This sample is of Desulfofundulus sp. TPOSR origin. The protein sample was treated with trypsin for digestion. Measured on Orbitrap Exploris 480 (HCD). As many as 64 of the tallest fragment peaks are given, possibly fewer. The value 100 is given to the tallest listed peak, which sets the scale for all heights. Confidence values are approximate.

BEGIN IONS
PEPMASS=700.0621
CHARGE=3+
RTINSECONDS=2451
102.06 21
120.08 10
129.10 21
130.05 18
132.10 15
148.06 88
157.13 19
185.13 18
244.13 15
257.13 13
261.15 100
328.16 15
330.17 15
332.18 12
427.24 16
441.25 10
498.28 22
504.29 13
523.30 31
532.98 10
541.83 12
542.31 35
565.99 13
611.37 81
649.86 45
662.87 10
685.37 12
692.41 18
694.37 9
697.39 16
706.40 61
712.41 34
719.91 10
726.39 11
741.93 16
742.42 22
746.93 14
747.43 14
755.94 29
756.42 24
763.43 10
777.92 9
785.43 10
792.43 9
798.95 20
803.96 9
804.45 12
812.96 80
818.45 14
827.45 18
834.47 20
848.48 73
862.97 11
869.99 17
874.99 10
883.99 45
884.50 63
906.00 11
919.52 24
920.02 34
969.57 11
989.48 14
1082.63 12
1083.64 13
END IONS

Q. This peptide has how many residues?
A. It has 21 residues.

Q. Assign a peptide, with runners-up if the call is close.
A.
- ARQAAITKEISEIVGGAAALE | 99%

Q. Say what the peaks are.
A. Imm-E 102.06, y1-H2O 130.05, y1 148.06, internal AI-CO 157.13, internal AI 185.13, internal GGAA 257.13, y2 261.15, internal EIS 330.17, y3 332.18, b4 427.24, b5 498.28, b10 2+ 541.83, b6 611.37, b12 2+ 649.86, y14-NH3 2+ 685.37, b13-H2O 2+ 697.39, b13 2+ 706.40, b7 712.41, b14-H2O 2+ 746.93, b14-NH3 2+ 747.43, b14 2+ 755.94, y16-NH3 2+ 792.43, b16-H2O 2+ 803.96, b16-NH3 2+ 804.45, b16 2+ 812.96, y17-H2O 2+ 827.45, b17 2+ 848.48, y18-H2O 2+ 862.97, b18-H2O 2+ 874.99, b18 2+ 883.99, b19 2+ 919.52, b19 2+ iso1 920.02, b10 1082.63, b10 iso1 1083.64